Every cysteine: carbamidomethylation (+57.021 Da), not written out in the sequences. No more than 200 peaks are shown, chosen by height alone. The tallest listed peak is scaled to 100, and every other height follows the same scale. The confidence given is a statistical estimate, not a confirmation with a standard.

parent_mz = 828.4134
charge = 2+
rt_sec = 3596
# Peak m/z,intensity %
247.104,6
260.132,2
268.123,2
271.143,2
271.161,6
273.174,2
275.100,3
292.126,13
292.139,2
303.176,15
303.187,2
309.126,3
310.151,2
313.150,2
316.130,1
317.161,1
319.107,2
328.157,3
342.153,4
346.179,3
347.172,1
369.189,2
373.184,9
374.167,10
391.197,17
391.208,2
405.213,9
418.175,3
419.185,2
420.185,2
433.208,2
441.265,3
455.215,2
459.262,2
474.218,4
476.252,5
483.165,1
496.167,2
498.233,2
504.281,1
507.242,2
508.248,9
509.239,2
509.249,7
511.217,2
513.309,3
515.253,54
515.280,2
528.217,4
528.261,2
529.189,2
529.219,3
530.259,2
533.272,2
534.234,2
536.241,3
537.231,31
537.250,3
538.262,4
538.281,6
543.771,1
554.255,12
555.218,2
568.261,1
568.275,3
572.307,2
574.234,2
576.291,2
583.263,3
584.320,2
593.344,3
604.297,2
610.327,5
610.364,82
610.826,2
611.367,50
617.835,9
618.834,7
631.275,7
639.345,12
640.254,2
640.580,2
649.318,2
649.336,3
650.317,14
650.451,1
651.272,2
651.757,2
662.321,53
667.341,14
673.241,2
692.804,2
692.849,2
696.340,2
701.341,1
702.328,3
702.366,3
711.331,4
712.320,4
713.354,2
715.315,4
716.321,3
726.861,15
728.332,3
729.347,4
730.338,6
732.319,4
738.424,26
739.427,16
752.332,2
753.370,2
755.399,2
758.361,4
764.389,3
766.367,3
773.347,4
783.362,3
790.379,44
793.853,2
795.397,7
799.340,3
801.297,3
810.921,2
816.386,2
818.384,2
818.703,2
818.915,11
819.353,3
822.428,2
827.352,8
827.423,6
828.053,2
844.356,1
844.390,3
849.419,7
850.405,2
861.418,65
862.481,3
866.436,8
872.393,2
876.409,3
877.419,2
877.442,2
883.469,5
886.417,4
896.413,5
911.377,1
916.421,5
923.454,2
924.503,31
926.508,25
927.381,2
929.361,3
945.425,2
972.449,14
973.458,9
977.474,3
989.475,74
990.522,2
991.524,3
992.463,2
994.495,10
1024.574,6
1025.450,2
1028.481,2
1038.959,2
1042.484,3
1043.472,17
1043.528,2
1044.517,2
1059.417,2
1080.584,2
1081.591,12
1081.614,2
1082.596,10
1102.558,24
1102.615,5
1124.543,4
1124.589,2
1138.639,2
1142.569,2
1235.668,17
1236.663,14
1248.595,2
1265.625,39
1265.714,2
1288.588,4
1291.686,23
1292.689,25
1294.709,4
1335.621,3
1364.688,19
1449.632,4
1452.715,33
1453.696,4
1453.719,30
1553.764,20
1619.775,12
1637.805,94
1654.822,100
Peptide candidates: {"QYVYLQAQFPDQR": 0.99}
PTMs: none; Chemical formula: C76H110N20O22; Precursor error: +1.1 ppm; Explained intensity: 36%; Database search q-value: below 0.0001; Source protein: NTR domain-containing protein (LOC116065087, A0A8D0A7E9); Measured neutral mass: 1654.812 Da; Order taken from the database: Q1-Y2, P10-D11, Q12-R13
Marked peaks:
275.10	b2-NH3+
292.13	b2+
303.18	y2+
328.16	internal QAQ
347.17	internal AQF
373.18	b3-H2O+
374.17	b3-NH3+
391.20	b3+
405.21	internal YLQ
498.23	y4-NH3+
504.28	internal VYLQ
515.25	y4+
537.23	b4-NH3+
554.26	b4+
639.35	a5+
649.34	b5-H2O+
650.32	b5-NH3+
662.32	y5+
667.34	b5+
773.35	y6-NH3+
790.38	y6+
795.40	b6+
844.39	y7-NH3+
861.42	y7+
866.44	b7+
972.45	y8-NH3+
973.46	y8-NH3+ M+1
977.47	b8-NH3+
989.48	y8+
994.50	b8+
1102.56	y9+
1124.54	b9-NH3+
1248.60	y10-NH3+
1265.63	y10+
1335.62	b11-H2O+
1364.69	y11+

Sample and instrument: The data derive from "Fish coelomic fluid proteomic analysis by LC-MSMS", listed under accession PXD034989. The proteins had been digested by trypsin. MS instrument: timsTOF Pro.